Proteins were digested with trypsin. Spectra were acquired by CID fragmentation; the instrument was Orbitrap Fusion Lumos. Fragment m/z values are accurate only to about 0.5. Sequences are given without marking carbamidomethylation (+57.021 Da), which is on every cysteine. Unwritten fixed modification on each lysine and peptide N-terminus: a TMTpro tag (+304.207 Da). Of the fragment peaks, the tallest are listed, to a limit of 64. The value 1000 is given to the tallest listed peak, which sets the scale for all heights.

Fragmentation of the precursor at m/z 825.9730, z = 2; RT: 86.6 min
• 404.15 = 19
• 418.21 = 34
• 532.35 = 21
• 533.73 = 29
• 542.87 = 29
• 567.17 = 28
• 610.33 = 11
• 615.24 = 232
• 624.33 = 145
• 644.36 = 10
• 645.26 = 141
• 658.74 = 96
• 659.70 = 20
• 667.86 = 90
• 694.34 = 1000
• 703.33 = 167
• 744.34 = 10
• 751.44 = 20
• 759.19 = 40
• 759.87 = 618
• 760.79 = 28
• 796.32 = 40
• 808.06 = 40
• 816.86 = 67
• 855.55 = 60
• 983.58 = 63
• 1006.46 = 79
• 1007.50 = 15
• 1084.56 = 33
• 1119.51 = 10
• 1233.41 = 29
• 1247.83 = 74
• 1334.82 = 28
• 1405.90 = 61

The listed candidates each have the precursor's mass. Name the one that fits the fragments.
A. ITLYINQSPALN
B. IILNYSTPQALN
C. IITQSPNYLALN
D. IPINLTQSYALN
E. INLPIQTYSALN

(E)
Counting the matched b and y ions gives 4 for A, 6 for B, 5 for C, 8 for D and 16 for E.

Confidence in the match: secure
Identified fragments: y4 (404.15) | b1 (418.21) | b2 (532.35) | y5 (567.17) | b3 (645.26) | y7 (796.32) | parent-H2O(2+) (816.86) | b5 (855.55) | b6 (983.58) | y9 (1006.46) | y9 13C (1007.50) | b7 (1084.56) | y10 (1119.51) | y11 (1233.41) | b8 (1247.83) | b9 (1334.82) | b10 (1405.90)